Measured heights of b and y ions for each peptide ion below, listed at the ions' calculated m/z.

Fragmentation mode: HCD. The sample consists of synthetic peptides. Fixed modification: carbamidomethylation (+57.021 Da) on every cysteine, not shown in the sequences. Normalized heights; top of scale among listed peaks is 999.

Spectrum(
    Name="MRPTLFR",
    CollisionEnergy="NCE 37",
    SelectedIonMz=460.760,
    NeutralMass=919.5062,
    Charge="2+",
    x=[175.119, 288.149, 317.190, 322.187, 395.240, 435.271, 486.249, 536.319, 599.333, 633.372, 746.402],
    rel=[509, 280, 150, 70, 60, 100, 120, 180, 200, 999, 60],
    annotation=["y1", "b2", "y5^2", "y2", "y6^2", "y3", "b4", "y4", "b5", "y5", "b6"]
)

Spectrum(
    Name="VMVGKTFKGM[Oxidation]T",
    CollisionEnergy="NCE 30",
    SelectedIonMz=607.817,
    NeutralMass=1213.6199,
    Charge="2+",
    x=[120.066, 231.116, 267.101, 324.122, 330.185, 387.206, 414.718, 443.229, 452.217, 474.770, 492.763, 515.301, 548.288, 558.283, 599.286, 616.349, 700.333, 763.417, 828.428, 885.450, 891.512, 948.534, 984.518, 1115.559],
    rel=[40, 999, 30, 50, 100, 40, 50, 160, 110, 20, 659, 30, 110, 430, 170, 50, 280, 20, 80, 490, 40, 30, 430, 40],
    annotation=["y1", "b2", "y2", "y3", "b3", "b4", "y7^2", "y8^2", "y4", "b9^2", "y9^2", "b5", "b10^2", "y10^2", "y5", "b6", "y6", "b7", "y7", "y8", "b8", "b9", "y9", "y10"]
)

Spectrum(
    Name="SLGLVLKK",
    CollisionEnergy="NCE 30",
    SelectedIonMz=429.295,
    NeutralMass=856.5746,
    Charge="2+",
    x=[147.113, 201.123, 258.145, 275.208, 329.237, 371.229, 385.779, 388.292, 470.297, 487.360, 600.444, 657.466, 770.550],
    rel=[76, 253, 126, 126, 51, 25, 101, 114, 13, 152, 63, 999, 25],
    annotation=["y1", "b2", "b3", "y2", "y6^2", "b4", "y7^2", "y3", "b5", "y4", "y5", "y6", "y7"]
)

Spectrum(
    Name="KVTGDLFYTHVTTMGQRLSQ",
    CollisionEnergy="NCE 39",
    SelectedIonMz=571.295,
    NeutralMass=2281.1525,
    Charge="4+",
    x=[147.076, 228.171, 234.108, 460.735, 501.267, 503.294, 581.798, 614.351, 631.352, 688.374, 761.419, 819.414, 920.462, 924.483, 1021.510, 1025.530, 1120.578],
    rel=[999, 150, 150, 33, 216, 150, 133, 266, 166, 599, 133, 83, 67, 50, 100, 133, 50],
    annotation=["y1", "b2", "y2", "y8^2", "b5", "y4", "b10^2", "b6", "y5", "y6", "b7", "y7", "y8", "b8", "y9", "b9", "y10"]
)

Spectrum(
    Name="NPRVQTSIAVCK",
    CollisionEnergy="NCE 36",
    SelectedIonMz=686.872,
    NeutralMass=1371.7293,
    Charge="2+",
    x=[147.113, 212.103, 307.143, 348.693, 368.204, 392.209, 406.212, 448.751, 477.249, 484.270, 629.850, 677.365, 696.379, 783.411, 896.495, 967.532, 1066.600, 1226.631],
    rel=[230, 20, 999, 20, 30, 120, 180, 60, 130, 60, 30, 30, 40, 370, 300, 909, 450, 80],
    annotation=["y1", "b2", "y2", "b6^2", "b3", "b7^2", "y3", "b8^2", "y4", "b9^2", "y11^2", "y6", "b6", "b7", "b8", "b9", "b10", "b11"]
)

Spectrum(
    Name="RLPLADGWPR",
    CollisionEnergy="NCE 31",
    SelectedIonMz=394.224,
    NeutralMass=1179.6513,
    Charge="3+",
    x=[136.589, 175.119, 184.126, 270.192, 272.172, 367.245, 458.251, 480.329, 515.273, 551.366, 630.299, 666.393, 701.337, 723.415, 814.421],
    rel=[20, 210, 30, 999, 609, 50, 110, 769, 460, 200, 450, 90, 210, 90, 20],
    annotation=["y2^2", "y1", "b3^2", "b2", "y2", "b3", "y3", "b4", "y4", "b5", "y5", "b6", "y6", "b7", "y7"]
)